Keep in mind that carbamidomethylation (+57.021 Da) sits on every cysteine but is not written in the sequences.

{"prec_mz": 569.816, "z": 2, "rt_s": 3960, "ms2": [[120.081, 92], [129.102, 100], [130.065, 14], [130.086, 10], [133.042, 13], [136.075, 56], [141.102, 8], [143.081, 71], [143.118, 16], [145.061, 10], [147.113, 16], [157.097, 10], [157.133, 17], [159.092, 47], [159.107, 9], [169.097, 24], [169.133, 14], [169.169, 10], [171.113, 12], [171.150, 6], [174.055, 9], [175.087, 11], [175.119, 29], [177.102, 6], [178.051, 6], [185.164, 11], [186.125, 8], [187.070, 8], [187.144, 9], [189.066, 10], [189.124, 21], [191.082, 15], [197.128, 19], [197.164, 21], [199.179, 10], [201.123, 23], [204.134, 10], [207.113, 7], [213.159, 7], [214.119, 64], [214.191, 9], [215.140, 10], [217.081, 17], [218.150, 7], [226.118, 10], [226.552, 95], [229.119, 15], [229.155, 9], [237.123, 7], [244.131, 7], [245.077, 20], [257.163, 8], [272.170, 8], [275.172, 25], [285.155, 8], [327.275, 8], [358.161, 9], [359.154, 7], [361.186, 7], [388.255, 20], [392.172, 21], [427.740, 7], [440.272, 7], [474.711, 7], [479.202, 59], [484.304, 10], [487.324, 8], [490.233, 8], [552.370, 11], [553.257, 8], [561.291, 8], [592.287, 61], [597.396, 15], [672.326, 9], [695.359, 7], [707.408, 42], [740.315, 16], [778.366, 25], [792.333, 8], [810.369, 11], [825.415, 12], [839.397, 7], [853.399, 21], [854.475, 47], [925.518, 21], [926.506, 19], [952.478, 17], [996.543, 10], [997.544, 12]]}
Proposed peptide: AAAAFGYVLGAK, probability 0.99
PTMs: none
Monoisotopic mass: 1137.6182 Da
Share of listed intensity explained: 39%
Bonds covered: 9 of 11
Observed mass: 1137.617 Da
Peptide ends: one end was not made by the enzyme
Order taken from the database: G6-Y7
Peak annotations:
y1 147.113
y2 218.150
y3 275.172
y4 388.255
y5 487.324
y7 707.408
y8 854.475
y8^2 427.740
y9 925.518
y10 996.543
b2 143.081
b3 214.119
b4 285.155
y1-H2O 129.102
y1-NH3 130.086
y2-NH3 201.123
y3-H2O 257.163
a3 186.125
int. AAAF 361.186
imm. F 120.081
imm. Y 136.075
y10 M+1 997.544

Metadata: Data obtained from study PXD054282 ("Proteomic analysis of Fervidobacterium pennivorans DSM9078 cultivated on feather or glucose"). Organism of origin: Fervidobacterium pennivorans DSM 9078. Conditions of this sample: strain: DSM 9078; genome: CP003260. Enzymatic digestion was performed using trypsin. Tandem mass spectra were obtained on Orbitrap Exploris 480.